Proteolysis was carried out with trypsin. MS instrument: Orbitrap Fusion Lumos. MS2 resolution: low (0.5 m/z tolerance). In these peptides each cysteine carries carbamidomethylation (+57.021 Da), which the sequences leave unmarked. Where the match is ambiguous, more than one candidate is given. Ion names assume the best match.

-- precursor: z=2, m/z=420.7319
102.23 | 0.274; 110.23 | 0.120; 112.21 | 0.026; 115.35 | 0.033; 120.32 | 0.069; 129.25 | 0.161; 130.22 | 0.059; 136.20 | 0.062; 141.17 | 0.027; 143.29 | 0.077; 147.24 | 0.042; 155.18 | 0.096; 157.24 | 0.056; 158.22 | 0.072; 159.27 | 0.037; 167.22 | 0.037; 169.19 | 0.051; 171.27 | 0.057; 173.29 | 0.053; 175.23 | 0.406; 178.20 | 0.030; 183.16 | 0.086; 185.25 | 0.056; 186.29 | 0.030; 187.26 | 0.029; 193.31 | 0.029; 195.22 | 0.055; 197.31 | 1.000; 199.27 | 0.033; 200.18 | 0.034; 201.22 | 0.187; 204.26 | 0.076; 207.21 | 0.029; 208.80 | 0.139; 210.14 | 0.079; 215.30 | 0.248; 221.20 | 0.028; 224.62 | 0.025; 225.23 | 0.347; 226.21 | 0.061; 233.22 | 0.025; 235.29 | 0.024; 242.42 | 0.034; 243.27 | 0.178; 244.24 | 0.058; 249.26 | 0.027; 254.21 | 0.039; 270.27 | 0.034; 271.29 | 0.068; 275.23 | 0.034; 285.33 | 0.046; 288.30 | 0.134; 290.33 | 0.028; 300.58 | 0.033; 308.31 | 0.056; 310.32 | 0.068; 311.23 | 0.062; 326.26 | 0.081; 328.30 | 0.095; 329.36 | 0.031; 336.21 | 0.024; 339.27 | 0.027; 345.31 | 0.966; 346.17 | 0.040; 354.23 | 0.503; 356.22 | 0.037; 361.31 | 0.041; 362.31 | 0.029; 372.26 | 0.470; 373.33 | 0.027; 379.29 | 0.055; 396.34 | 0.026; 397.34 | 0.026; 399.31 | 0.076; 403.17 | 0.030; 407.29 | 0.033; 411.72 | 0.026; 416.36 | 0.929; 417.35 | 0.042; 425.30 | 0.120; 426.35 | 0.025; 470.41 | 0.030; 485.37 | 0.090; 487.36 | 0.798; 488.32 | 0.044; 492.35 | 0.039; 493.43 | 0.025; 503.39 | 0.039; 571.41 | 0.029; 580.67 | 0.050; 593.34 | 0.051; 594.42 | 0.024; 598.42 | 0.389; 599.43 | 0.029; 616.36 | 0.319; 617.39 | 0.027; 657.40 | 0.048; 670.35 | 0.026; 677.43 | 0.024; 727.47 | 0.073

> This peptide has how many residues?
A total of 8 residues.

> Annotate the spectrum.
175.23 (y1) | 288.30 (y2) | 345.31 (y3) | 416.36 (y4) | 208.80 (y4^2+) | 487.36 (y5) | 616.36 (y6) | 112.21 (b1) | 225.23 (b2) | 354.23 (b3) | 425.30 (b4) | 157.24 (y1-H2O) | 158.22 (y1-NH3) | 270.27 (y2-H2O) | 271.29 (y2-NH3) | 328.30 (y3-NH3) | 399.31 (y4-NH3) | 207.21 (b2-H2O) | 336.21 (b3-H2O) | 407.29 (b4-H2O) | 197.31 (a2) | 326.26 (a3) | 417.35 (y4 13C) | 426.35 (b4 13C) | 488.32 (y5 13C) | 617.39 (y6 13C)

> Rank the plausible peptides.
(pyro)-QIEAAGLR
Confidence: 99%
Next best: -

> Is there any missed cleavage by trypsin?
None.